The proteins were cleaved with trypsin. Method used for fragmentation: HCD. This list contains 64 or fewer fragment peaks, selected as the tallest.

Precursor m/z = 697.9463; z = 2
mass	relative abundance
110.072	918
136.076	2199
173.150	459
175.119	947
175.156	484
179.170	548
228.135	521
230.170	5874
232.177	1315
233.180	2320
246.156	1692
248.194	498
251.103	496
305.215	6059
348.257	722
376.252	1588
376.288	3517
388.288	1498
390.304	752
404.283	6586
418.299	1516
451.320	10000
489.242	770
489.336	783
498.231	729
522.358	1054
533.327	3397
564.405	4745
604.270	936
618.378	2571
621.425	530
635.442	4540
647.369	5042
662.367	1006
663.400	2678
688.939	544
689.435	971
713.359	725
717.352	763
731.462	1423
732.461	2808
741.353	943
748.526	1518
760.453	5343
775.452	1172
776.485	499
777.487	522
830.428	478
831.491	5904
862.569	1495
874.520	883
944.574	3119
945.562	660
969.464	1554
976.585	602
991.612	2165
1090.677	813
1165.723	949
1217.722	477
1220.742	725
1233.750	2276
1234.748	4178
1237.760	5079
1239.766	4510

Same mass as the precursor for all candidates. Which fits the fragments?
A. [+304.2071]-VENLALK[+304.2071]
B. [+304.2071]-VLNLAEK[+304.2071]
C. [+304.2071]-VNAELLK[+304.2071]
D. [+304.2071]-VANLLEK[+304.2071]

The answer is [+304.2071]-VENLALK[+304.2071], option A.

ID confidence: near certain, 98%
Fragment ions:
228.135,internal-NL
305.215,cleaved tag
376.288,a_1
404.283,b_1
451.320,y_1
533.327,b_2
564.405,y_2
635.442,y_3
647.369,b_3
688.939,prec-H2O++
689.435,prec-NH3++
732.461,a_4
748.526,y_4
760.453,b_4
831.491,b_5
862.569,y_5
944.574,b_6
991.612,y_6